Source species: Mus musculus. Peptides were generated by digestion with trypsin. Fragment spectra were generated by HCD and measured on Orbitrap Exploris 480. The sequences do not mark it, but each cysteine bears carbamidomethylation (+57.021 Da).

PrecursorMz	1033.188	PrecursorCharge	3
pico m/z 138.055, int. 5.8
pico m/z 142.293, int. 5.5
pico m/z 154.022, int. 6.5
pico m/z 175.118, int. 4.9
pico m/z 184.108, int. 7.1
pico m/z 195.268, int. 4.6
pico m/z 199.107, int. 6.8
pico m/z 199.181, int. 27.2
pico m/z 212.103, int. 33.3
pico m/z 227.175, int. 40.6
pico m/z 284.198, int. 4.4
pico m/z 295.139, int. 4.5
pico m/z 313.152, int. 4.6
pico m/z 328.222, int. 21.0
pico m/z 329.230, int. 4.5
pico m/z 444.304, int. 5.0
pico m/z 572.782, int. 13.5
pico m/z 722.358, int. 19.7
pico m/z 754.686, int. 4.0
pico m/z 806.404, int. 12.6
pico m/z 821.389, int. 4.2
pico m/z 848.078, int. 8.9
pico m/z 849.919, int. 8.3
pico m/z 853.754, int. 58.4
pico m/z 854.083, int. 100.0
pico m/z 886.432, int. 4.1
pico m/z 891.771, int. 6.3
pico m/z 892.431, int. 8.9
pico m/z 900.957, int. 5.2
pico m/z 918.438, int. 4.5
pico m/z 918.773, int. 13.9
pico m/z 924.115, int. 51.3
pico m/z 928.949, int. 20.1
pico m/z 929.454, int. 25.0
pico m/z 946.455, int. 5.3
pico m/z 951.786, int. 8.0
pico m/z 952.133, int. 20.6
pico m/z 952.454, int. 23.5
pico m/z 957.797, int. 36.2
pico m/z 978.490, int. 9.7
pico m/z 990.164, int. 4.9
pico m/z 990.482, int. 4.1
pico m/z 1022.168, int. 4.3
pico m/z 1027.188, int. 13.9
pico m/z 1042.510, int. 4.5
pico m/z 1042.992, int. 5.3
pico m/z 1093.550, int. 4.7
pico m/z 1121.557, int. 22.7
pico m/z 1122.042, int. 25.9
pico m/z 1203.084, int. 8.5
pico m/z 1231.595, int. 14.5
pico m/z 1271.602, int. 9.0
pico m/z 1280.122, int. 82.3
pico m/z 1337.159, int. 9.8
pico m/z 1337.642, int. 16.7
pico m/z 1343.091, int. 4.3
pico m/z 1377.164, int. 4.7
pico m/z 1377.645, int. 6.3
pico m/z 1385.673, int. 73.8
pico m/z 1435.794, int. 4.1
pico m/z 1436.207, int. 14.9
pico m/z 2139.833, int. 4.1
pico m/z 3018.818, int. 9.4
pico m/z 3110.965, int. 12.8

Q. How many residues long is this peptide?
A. Residues: 29.

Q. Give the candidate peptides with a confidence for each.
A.
1. LLTPNPGYGTQVGTSPAPTTPTEEEDLRR - high, 99%

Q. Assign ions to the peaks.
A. 175.118 (y1); 184.108 (int PN-CO); 199.107 (int TP); 199.181 (a2); 212.103 (int PN); 227.175 (b2); 295.139 (int TPN-H2O); 313.152 (int TPN); 328.222 (b3); 444.304 (y3); 572.782 (y9(2+)); 722.358 (y12(2+)); 806.404 (y14(2+)); 849.919 (y15(2+)); 924.115 (y26(3+)); 928.949 (y17(2+)); 929.454 (y17(2+) iso1); 946.455 (y7); 957.797 (y27(3+)); 978.490 (y18(2+)); 1027.188 (precursor-H2O(3+)); 1042.510 (y19(2+)); 1121.557 (y21(2+)); 1203.084 (y22(2+)); 1231.595 (y23(2+)); 1271.602 (y24-NH3(2+)); 1280.122 (y24(2+)); 1337.159 (y25(2+)); 1377.164 (y26-NH3(2+)); 1385.673 (y26(2+)); 1436.207 (y27(2+))